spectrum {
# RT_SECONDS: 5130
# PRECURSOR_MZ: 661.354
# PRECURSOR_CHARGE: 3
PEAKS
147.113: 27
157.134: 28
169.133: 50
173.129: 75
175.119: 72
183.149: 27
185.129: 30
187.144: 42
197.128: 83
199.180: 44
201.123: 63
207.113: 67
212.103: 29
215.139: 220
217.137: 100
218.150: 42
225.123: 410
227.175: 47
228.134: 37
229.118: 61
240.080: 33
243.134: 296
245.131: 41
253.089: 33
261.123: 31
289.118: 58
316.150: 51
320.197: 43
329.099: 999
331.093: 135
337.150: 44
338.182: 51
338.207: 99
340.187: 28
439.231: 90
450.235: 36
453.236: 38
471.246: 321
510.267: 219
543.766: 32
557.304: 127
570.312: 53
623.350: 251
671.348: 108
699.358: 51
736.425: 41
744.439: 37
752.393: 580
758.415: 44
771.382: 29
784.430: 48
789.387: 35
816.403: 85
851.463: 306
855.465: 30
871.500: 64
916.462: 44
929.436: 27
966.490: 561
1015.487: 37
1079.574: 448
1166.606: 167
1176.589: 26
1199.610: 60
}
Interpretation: (carb)-ELTSTKLSLDVEIATYR
Chance of being right: 65%
Next best: ELTSTK(carb)LSLDVEIATYR (35%)
The doubt is over which residue is modified.
Organism: Homo sapiens | Precursor neutral mass: 1981.040 Da
What each peak is (top candidate):
| m/z | ion |
|---|---|
| 752.393 | y6 |
| 966.490 | y8 |
| 1079.574 | y9 |
| 851.463 | y7 |
| 623.350 | y5 |
| 510.267 | y4 |
| 1166.606 | y10 |
| 671.348 | b12-H2O^2+ |
| 439.231 | y3 |
| 175.119 | y1 |
| 316.150 | int. SLD |
| 338.182 | y2 |

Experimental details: Source species: Homo sapiens. Sample conditions: strain: A549; material: cells; treatment: TNF-alpha; extract: FLAG-TNF receptor complex pull-down, in-gel digestion; method: SILAC labelling; fraction: 7. Fragmentation | HCD.